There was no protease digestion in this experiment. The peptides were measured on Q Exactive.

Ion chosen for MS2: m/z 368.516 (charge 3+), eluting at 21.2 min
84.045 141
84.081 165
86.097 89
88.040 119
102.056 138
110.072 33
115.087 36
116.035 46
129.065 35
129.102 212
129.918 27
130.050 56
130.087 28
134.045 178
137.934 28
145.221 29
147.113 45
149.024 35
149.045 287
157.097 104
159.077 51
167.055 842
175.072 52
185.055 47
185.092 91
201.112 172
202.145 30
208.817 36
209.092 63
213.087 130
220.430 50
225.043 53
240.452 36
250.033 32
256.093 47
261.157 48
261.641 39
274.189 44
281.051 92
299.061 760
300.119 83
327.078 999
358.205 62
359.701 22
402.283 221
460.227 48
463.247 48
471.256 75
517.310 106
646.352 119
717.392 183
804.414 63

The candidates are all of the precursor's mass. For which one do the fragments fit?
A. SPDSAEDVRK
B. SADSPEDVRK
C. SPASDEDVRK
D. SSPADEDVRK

Option A, SPDSAEDVRK.

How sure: 0.99
Annotation:
84.05: immonium E-H2O
84.08: immonium K-NH3
88.04: immonium D
102.06: immonium E
129.10: y1-H2O
130.09: y1-NH3
147.11: y1
157.10: a2
185.09: b2
300.12: b3
402.28: y3
460.23: y8^2
517.31: y4
646.35: y5
717.39: y6
804.41: y7